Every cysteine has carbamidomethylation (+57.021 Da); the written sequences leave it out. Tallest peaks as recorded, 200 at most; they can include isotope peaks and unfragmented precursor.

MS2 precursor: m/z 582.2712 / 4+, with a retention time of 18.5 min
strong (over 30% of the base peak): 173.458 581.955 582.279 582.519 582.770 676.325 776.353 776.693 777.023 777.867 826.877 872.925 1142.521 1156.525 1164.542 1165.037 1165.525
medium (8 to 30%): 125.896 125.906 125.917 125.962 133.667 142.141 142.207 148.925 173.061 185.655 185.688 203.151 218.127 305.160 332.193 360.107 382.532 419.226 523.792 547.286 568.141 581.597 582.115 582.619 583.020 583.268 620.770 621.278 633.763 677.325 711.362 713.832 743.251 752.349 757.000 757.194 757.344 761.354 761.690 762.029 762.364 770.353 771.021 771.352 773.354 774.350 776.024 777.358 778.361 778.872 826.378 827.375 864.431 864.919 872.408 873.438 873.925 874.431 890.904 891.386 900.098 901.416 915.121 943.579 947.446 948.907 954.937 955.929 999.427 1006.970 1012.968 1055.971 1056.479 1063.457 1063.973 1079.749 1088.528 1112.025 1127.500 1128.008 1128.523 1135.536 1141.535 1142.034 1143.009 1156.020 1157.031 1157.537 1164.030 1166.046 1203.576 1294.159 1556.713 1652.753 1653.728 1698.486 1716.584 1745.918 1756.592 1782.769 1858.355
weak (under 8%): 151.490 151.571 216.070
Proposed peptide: GKESQEQPVSDSHQQPNESSK
Est. probability: 99%
Chemical formula: C93H148N30O40 | Share of listed intensity explained: 16% | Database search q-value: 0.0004 | Organism: Mus musculus | Precursor neutral mass: 2325.056 Da | Order not fixed by the main ion series: G1-K2, Q7-S10, D11-H13, Q15-N17, S20-K21
Matched peaks: 218.127 -> z2+, 305.160 -> z3+, 901.416 -> z8+, 620.770 -> z11++, 826.378 -> z15++, 890.904 -> z16++, 954.937 -> z17++, 203.151 -> c2+, 332.193 -> c3+, 419.226 -> c4+, 547.286 -> c5+, 676.325 -> c6+, 713.832 -> c13++, 777.867 -> c14++, 947.446 -> c17++, 1652.753 -> z15+H+, 776.024 -> prec+++, 677.325 -> c6+ 13C, 826.877 -> z15++ 13C, 827.375 -> z15++ 13C2

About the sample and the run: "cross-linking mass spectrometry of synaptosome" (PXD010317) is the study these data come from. Sample organism: Mus musculus. Conditions of this sample: run type: fraction series; strain: C57BL/6; material: cerebellum; extract: synaptosome fraction; treatment: DSSO cross-linking; fraction: SCX fraction 17. Peptides were generated by digestion with trypsin. Note that the data were acquired on LTQ Orbitrap Elite with ETD fragmentation.